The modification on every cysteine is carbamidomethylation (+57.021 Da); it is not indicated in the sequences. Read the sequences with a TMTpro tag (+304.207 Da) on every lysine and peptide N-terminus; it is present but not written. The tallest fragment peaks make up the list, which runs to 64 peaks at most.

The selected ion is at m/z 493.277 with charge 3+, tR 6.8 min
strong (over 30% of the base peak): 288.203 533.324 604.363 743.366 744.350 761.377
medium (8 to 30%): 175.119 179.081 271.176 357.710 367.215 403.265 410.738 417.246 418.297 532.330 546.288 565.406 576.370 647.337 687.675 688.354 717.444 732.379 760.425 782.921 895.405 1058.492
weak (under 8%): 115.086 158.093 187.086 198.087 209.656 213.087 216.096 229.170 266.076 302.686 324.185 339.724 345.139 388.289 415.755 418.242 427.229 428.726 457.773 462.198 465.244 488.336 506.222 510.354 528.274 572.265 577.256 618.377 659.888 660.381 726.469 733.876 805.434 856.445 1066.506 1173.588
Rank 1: IDALNTEELR (confident, 99%)
PTMs: only the fixed ones | Calculated mass: 1476.8109 Da | Cleavages seen: 9 of 9 | Protein: Oxidation resistance protein 1 (OXR1, Q8N573) | Protein positions: 664-673 | Organism: Homo sapiens | Neutral mass: 1476.809 Da | Residues whose order the peaks leave open: none
Peak labels:
175.119: y1
288.203: y2
417.246: y3
546.288: y4
647.337: y5
761.377: y6
418.297: b1
533.324: b2
604.363: b3
717.444: b4
158.093: y1-NH3
271.176: y2-NH3
528.274: y4-H2O
743.366: y6-H2O
744.350: y6-NH3
856.445: y7-H2O
428.726: y7-H2O++
1173.588: b8-NH3
576.370: a3
198.087: NT-H2O internal
216.096: NT internal
345.139: NTE internal

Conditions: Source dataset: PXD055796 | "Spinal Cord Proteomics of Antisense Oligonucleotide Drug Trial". The origin of the sample is Homo sapiens. Sample conditions: run type: fraction series; material: spinal cord tissue; extract: high-pH reversed-phase peptide fraction; fraction: 57. The protein sample was treated with trypsin for digestion. MS instrument: Orbitrap Astral | fragmentation: HCD.